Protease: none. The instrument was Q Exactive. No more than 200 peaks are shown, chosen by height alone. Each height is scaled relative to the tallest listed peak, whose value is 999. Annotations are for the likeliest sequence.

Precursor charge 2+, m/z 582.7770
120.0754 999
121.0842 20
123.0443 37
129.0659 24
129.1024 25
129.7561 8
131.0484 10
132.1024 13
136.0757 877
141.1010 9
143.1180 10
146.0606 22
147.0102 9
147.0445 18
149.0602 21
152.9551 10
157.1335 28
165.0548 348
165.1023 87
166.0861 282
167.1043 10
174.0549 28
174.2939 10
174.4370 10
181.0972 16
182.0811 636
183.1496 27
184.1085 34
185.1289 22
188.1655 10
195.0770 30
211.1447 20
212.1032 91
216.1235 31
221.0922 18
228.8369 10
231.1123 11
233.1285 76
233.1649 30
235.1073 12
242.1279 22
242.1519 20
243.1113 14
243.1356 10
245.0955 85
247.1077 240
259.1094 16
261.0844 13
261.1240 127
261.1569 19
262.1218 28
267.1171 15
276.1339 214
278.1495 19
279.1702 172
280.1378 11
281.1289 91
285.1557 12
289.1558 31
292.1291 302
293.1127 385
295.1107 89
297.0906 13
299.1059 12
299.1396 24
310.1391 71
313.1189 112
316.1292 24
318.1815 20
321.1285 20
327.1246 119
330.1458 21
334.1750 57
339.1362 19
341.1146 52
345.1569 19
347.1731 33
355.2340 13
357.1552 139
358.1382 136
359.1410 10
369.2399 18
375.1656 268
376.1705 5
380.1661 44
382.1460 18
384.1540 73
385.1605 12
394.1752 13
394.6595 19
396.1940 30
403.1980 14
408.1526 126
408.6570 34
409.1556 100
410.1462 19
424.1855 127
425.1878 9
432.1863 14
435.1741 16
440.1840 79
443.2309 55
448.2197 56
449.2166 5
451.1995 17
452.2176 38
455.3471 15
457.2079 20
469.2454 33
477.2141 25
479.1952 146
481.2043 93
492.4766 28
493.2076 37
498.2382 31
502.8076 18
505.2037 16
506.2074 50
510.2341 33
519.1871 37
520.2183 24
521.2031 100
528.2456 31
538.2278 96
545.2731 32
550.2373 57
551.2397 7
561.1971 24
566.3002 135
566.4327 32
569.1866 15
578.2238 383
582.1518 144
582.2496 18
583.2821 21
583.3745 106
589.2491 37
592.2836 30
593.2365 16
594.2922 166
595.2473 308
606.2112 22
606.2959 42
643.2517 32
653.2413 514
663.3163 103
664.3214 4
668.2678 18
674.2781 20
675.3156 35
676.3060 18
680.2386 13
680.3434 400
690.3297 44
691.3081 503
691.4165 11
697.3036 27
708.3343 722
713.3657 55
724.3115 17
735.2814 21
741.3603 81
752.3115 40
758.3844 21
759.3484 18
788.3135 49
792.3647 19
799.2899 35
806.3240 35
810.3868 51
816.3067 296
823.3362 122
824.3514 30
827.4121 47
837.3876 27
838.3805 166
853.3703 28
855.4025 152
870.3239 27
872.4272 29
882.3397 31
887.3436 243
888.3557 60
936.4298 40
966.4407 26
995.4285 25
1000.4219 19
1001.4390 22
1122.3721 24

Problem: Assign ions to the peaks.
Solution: y1 +Y (182.0811), y2 +Q (310.1391), y3 +F (457.2079), b2 +NP (212.1032), b3 +Y (375.1656), b4 +Y (538.2278), b5 +G (595.2473), b6 +L (708.3343), b7 +F (855.4025), y2-H2O (292.1291), y2-NH3 (293.1127), y3-NH3 (440.1840), b2-NH3 (195.0770), b3-H2O (357.1552), b3-NH3 (358.1382), b4-H2O (520.2183), b4-NH3 (521.2031), b5-NH3 (578.2238), b6-H2O (690.3297), b6-NH3 (691.3081), b7-H2O (837.3876), b7-NH3 (838.3805), b8-NH3 (966.4407), a2 (184.1085), a3 (347.1731), a4 (510.2341), a6 (680.3434), a7 (827.4121), internal YG (221.0922), internal PY-CO (233.1285), internal LF-CO (233.1649), internal PY (261.1240), internal LF (261.1569), internal FQ (276.1339), internal GLF (318.1815), internal YGL (334.1750), internal YYG (384.1540), internal PYY (424.1855), internal PYYG (481.2043), internal PYYGL (594.2922), internal PYYGLF (741.3603), Y immonium (136.0757), b3-NH3 iso1 (359.1410), b3 iso1 (376.1705), internal YYG iso1 (385.1605), internal PYY iso1 (425.1878)

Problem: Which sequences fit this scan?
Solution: NPYYGLFQY
Estimated confidence: 0.99

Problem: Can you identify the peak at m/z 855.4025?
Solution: The identity of the m/z 855.4025 peak is b7: the first 7 residues (NPYYGLF), charge 1+.

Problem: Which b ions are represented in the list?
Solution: b2, b3, b4, b5, b6 and b7.

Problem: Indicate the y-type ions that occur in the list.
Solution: y1, y2 and y3.